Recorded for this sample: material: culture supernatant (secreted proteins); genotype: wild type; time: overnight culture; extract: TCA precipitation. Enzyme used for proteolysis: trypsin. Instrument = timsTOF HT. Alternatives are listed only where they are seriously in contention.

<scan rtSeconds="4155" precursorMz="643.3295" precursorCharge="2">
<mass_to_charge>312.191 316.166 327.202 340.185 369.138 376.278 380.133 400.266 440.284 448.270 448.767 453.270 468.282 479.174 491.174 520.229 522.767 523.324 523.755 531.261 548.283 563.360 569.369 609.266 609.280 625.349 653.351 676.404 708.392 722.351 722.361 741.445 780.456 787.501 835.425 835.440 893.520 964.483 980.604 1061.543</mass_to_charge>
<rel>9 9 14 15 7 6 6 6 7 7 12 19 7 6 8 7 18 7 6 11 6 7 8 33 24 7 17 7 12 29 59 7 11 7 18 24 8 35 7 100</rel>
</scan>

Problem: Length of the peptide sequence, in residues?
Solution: Residue count: 11.

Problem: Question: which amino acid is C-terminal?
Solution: Lysine [K].

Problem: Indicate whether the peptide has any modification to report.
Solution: Yes, the peptide is modified: cyclisation to pyroglutamate on the N-terminus.

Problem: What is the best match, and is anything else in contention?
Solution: (pyro)-QIPEILAEMMK
Match probability: 0.99
Other candidates: n/a

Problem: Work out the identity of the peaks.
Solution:
y9+ 1061.543
y6+ 722.361
y8+ 964.483
y7+ 835.440
y5+ 609.280
internal IPEI 453.270
y9-NH3++ 522.767
internal PEILAE 653.351
y4-H2O+ 520.229

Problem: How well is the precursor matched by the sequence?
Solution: The calculated m/z comes out at 643.3302, for an error of -1.0 ppm.